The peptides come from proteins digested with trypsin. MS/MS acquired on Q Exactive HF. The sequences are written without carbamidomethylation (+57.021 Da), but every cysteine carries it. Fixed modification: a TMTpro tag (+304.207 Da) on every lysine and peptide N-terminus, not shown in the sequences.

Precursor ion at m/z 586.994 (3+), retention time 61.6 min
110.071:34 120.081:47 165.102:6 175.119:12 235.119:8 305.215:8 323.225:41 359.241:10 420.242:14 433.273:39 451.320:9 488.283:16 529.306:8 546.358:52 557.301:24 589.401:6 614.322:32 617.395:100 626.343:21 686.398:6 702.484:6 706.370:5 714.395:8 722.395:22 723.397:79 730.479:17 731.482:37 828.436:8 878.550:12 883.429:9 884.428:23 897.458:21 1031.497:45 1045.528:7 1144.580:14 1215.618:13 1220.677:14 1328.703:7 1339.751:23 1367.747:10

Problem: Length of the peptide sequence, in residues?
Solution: 12 residues long.

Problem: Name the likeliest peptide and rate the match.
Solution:
* QLAIFCPHEALR (prob. 0.99)

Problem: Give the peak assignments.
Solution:
- immonium H, 110.071
- immonium F, 120.081
- y1, 175.119
- internal PH, 235.119
- whole tag, 305.215
- y3, 359.241
- b1, 433.273
- y4, 488.283
- b2, 546.358
- a3, 589.401
- b3, 617.395
- a4, 702.484
- y6, 722.395
- b4, 730.479

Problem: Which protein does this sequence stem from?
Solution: Exopolyphosphatase PRUNE1 (Prune1, Q6AYG3), residues 298 to 309.

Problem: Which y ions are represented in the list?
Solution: y1, y3, y4 and y6.